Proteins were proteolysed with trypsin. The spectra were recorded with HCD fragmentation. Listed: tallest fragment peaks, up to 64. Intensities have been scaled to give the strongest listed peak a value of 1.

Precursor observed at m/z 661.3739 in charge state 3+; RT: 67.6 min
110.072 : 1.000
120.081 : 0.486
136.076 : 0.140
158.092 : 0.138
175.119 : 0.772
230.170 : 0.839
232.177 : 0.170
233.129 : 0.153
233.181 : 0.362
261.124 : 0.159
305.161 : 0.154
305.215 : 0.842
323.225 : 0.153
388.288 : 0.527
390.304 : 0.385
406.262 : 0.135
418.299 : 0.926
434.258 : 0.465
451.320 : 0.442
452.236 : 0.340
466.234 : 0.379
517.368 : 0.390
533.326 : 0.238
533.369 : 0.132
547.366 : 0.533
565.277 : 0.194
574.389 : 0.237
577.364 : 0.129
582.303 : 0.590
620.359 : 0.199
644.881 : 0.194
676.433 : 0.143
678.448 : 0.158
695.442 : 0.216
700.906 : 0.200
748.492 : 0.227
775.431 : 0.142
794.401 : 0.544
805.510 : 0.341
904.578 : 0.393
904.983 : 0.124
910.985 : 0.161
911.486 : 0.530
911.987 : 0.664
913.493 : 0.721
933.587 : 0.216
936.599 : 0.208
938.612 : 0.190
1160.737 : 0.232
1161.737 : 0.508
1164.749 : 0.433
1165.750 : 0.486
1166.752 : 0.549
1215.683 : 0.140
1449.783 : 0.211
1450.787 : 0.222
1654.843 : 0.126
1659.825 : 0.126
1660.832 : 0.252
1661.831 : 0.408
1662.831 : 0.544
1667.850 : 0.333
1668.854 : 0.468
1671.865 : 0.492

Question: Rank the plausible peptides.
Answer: (tmtpro)-EVSFSNK(tmtpro)PYFR
Match confidence: 99%

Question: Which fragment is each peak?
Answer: 120.081 imm F, 136.076 imm Y, 158.092 y1-17, 175.119 y1, 305.161 y2-17, 305.215 intact tag, 406.262 a1, 434.258 b1, 533.326 b2, 565.277 y4-17, 582.303 y4, 620.359 b3, 700.906 b7^2+, 1215.683 y7, 1449.783 y9, 1450.787 y9 iso1

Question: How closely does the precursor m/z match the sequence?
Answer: Theoretical m/z = 661.3712, thus error = +4.0 ppm.

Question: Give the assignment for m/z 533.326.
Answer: At m/z 533.326: b2, corresponding to the first 2 residues (EV), charge 1+.

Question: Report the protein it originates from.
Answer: Vacuolar protein sorting-associated protein 51 homolog (VPS51, Q9UID3, Homo sapiens), residues 471 to 481.

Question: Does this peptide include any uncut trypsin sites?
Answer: It has none.